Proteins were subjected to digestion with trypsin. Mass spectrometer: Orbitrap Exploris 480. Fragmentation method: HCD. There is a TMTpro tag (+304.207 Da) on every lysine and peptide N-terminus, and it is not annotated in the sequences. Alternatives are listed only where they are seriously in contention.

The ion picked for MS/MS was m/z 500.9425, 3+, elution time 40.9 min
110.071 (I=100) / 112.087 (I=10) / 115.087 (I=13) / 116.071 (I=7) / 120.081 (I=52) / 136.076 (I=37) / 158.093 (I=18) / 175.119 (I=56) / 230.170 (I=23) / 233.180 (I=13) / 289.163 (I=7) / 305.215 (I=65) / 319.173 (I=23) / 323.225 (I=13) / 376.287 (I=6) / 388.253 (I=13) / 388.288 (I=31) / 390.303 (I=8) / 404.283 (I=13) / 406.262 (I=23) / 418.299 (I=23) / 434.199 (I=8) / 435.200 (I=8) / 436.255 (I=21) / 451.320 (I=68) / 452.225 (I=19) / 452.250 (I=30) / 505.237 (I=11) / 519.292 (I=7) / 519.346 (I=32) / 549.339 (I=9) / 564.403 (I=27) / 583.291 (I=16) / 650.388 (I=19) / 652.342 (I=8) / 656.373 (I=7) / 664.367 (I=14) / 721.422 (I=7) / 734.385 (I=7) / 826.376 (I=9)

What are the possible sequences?
TLMAQSIYGGR (99%)

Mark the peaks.
112.087 [immonium R-NH3], 136.076 [immonium Y], 158.093 [y1-NH3], 175.119 [y1], 289.163 [y3], 305.215 [tag ion], 406.262 [b1], 435.200 [y4-NH3], 452.225 [y4], 519.346 [b2], 650.388 [b3], 652.342 [y6], 721.422 [b4]